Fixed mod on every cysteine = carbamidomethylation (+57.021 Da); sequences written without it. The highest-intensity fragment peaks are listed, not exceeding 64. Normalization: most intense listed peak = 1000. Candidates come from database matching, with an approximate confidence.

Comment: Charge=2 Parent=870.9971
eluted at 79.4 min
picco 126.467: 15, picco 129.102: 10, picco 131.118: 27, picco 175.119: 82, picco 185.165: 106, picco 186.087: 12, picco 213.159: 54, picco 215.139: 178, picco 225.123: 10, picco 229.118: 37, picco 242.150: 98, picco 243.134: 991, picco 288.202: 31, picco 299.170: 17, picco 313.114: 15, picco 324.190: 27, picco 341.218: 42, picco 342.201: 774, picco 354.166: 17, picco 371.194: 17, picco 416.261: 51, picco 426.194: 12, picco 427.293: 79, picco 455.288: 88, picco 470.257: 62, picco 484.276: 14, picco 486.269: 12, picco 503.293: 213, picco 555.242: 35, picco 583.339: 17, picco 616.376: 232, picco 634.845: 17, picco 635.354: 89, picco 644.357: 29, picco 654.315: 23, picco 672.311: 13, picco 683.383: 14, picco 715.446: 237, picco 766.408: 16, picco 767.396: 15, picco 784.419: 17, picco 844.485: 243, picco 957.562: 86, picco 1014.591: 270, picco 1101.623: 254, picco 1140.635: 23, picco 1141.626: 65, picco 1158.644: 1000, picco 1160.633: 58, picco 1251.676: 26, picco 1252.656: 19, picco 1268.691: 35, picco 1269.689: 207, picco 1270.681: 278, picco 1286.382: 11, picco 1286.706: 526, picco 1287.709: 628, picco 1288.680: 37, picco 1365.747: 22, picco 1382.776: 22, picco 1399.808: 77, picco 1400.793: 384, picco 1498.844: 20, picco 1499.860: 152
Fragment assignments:
175.119 y1 +R
288.202 y2 +L
416.261 y3 +Q
503.293 y4 +S
616.376 y5 +L
715.446 y6 +V
844.485 y7 +E
957.562 y8 +L
1014.591 y9 +G
1101.623 y10 +S
1158.644 y11 +G
1286.706 y12 +Q
1498.844 y14 +VI
243.134 b2 +IE
342.201 b3 +V
455.288 b4 +I
583.339 b5 +Q
784.419 b8 +GSG
486.269 y4-NH3
1140.635 y11-H2O
1141.626 y11-NH3
1268.691 y12-H2O
1269.689 y12-NH3
634.845 y12-H2O²⁺
1382.776 y13-NH3
225.123 b2-H2O
324.190 b3-H2O
766.408 b8-H2O
767.396 b8-NH3
215.139 a2
427.293 a4
185.165 VI-CO internal
186.087 QG internal
213.159 VI internal
229.118 EV internal
242.150 IQ internal
299.170 IQG internal
341.218 VIQ internal
470.257 EVIQ internal
1287.709 y12 13C
Candidate: IEVIQGSGLEVLSQLR
P(correct): 99%
Modifications: none
Precursor mass error: +0.9 ppm
Share of listed intensity explained: 83%
Bond coverage: 14 of 15
Organism: Sordaria macrospora
Neutral mass: 1739.980 Da
Stretches of unproven order: I1-E2

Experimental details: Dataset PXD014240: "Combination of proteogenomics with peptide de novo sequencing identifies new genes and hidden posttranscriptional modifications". The sample is from Sordaria macrospora. Sample details: strain: R19027 (wild type); genotype: wild type; genome: PRJNA391581; material: mycelium; time: 7 days; medium: BMM liquid medium; method: trypsin digestion, pH 8. Proteolysis: trypsin.